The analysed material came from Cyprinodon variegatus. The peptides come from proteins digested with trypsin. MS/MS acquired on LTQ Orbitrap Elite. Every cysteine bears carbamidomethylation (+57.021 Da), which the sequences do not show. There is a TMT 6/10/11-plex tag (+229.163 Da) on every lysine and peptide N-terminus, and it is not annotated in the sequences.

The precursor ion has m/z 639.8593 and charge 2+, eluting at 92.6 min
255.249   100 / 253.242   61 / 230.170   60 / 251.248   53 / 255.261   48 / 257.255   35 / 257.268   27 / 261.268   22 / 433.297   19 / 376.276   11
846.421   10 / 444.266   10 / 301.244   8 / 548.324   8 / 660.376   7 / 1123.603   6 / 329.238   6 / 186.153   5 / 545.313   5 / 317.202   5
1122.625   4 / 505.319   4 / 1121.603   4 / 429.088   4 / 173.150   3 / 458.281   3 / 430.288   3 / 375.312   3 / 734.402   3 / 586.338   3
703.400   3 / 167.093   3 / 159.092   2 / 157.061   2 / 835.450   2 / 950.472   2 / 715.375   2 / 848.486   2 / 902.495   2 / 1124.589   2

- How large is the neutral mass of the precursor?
  In daltons, 1277.704, from (m/z − 1.00728) × 2.

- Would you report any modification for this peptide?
  Yes, as follows: deamidation on N5.

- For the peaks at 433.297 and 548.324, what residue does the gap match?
  The separation is 115.027, consistent with asparagine (N) with deamidation at residue mass 115.027.

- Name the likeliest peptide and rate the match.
  - VDTWN[+0.9840]GK: 0.99

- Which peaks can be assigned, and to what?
  159.092 imm(W), 230.170 cleaved tag, 301.244 a1, 329.238 b1, 376.276 y1, 433.297 y2, 444.266 b2, 545.313 b3, 548.324 y3, 734.402 y4, 835.450 y5, 846.421 b5, 950.472 y6

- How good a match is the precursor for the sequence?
  We calculate m/z 639.8584, so the error is +1.5 ppm.

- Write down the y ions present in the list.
  y1, y2, y3, y4, y5 and y6.